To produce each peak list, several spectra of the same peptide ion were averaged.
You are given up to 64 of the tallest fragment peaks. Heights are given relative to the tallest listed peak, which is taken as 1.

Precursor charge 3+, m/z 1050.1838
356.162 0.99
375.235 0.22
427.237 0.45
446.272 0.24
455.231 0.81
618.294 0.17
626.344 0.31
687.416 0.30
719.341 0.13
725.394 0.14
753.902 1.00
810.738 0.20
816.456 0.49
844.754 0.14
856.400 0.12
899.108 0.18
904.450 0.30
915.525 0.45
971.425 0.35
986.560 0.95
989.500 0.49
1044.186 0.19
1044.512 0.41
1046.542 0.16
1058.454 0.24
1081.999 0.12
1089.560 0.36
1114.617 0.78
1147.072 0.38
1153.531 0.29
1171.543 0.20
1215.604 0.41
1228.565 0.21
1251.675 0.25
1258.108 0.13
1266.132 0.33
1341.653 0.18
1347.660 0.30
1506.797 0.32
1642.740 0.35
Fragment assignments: y3 +SLR (375.24) | y4 +A (446.27) | y6 +QL (687.42) | y7 +E (816.46) | y8 +V (915.53) | y9 +A (986.56) | y10 +Q (1114.62) | y11 +H (1251.68) | y11++ (626.34) | y13++ +PT (725.39) | y14 +G (1506.80) | y14++ (753.90) | y17++ +GED (904.45) | y19++ +GL (989.50) | y21++ +SI (1089.56) | y22++ +D (1147.07) | y23++ +H (1215.60) | y24++ +T (1266.13) | y25++ +Y (1347.66) | b3 +Q[Gln->pyro-Glu]IM (356.16) | b4 +V (455.23) | b5 +Y (618.29) | b6 +T (719.34) | b7 +H (856.40) | b8 +D (971.43) | b9 +S (1058.45) | b10 +I (1171.54) | b11 +G (1228.57) | b12 +L (1341.65) | b15 +GED (1642.74) | b20++ (1082.00) | b10-H2O (1153.53) | a4 (427.24) | prec-H2O+++ (1044.19) | prec-NH3+++ (1044.51)
Plausible peptides:
  Q[Gln->pyro-Glu]IMVYTHDSIGLGEDGPTHQAVEQLASLR	near certain
Mods: cyclisation to pyroglutamate on Q1; Intensity explained: 94%; Bond coverage: 20 of 28; Order taken from the database: Q1-M3, G13-D15, P17-T18, Q24-L25, S27-R29

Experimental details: Sample from Escherichia coli. Which fragmentation method? HCD.